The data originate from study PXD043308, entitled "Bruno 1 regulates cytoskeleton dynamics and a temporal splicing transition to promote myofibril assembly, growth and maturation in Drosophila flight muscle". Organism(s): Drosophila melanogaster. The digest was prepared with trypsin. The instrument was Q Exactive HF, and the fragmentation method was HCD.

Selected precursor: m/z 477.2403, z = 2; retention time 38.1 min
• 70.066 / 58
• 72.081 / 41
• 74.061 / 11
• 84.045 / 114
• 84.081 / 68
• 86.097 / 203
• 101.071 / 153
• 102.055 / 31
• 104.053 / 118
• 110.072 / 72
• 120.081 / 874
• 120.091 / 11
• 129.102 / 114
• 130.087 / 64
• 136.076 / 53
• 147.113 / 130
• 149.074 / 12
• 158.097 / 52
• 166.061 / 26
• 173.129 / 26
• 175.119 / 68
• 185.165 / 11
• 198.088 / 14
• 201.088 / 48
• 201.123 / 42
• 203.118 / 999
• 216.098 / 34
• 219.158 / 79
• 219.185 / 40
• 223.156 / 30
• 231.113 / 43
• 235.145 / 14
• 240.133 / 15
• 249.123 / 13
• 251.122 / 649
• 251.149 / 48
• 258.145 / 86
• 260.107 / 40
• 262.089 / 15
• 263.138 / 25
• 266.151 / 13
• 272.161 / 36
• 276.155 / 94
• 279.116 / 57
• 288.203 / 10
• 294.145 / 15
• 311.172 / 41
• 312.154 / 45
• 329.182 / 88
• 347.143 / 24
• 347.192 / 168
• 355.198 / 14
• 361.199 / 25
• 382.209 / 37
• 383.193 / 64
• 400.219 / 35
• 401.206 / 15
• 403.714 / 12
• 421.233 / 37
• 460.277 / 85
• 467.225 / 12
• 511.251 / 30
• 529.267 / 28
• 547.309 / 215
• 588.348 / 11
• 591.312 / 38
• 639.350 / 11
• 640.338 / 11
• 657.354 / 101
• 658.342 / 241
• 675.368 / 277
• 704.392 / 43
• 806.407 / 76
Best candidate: FMQSLAEK (99%)
Mods: none
Precursor mass error: -2.9 ppm
Explained intensity: 66%
Backbone bonds with an ion: 7 of 7
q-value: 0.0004
Order taken from the database: none
Peak identities:
  84.045 immonium E-H2O
  84.081 immonium K-NH3
  86.097 immonium L/I
  101.071 immonium Q
  102.055 immonium E
  104.053 immonium M
  120.081 immonium F
  129.102 y1-H2O
  130.087 y1-NH3
  147.113 y1
  173.129 internal SL-CO
  198.088 internal QS-H2O
  201.088 internal AE
  201.123 internal SL
  216.098 internal QS
  251.122 a2
  258.145 y2-H2O
  260.107 internal MQ
  272.161 internal SLA
  276.155 y2
  279.116 b2
  329.182 y3-H2O
  347.192 y3
  400.219 internal QSLA
  401.206 internal SLAE
  460.277 y4
  547.309 y5
  657.354 y6-H2O
  658.342 y6-NH3
  675.368 y6
  806.407 y7